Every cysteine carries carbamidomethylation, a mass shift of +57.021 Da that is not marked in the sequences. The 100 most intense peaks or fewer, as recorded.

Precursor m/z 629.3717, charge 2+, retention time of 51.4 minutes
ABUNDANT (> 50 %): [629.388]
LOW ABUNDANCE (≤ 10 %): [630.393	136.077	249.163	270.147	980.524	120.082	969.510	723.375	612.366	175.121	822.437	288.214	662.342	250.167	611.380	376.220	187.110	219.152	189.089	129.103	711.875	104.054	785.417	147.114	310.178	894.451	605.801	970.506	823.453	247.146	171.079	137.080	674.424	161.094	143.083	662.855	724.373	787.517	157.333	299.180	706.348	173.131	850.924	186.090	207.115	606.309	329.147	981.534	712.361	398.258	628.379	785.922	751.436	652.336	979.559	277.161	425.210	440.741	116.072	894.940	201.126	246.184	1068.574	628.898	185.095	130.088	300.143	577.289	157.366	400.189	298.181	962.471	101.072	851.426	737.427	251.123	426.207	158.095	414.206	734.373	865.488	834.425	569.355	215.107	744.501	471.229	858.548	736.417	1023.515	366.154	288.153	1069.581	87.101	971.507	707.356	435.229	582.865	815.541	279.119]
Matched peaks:
129.103 → y(1)-H2O
130.088 → y(1)-NH3
147.114 → y(1)
187.110 → a(2)
215.107 → b(2)
329.147 → b(3)
400.189 → b(4)
471.229 → b(5)
674.424 → y(6)
787.517 → y(7)
822.437 → b(9)-NH3
858.548 → y(8)
Rank 1: DVNAAIAAIK(carb)TK [40%]

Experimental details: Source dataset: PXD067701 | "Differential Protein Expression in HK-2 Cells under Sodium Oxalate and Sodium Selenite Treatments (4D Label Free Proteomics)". The sample comes from Homo sapiens. Sample details: strain: HK-2; material: cells. Digest: trypsin. The measurements used Q Exactive as the mass spectrometer and HCD for fragmentation.